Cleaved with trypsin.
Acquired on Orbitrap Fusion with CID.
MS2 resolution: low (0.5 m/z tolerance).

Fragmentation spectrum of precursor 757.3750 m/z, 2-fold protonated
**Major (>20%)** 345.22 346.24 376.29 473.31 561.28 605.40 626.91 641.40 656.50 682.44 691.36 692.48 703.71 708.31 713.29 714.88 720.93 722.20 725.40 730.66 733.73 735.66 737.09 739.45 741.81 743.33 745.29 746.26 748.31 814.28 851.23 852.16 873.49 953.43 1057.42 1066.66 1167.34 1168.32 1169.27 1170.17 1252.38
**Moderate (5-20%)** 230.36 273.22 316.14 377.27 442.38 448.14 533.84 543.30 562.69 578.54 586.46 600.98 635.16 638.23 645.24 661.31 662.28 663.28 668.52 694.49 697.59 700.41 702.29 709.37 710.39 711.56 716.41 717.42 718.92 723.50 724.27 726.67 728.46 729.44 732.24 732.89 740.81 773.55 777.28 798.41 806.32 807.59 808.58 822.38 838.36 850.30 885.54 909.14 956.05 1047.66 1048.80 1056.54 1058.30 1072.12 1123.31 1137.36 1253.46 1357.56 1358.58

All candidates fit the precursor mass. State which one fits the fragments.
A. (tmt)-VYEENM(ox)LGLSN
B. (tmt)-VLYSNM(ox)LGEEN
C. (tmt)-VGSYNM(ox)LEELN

Candidate B, (tmt)-VLYSNM(ox)LGEEN. Matching the b and y ions to the spectrum gives 0 for A, 14 for B and 1 for C.

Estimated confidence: confident
Identified fragments: 448.14 = y4 | 561.28 = y5 | 708.31 = y6 | 822.38 = y7 | 909.14 = y8 | 442.38 = b2 | 605.40 = b3 | 806.32 = b5 | 953.43 = b6 | 1066.66 = b7 | 748.31 = precursor-H2O^2+ | 709.37 = y6 13C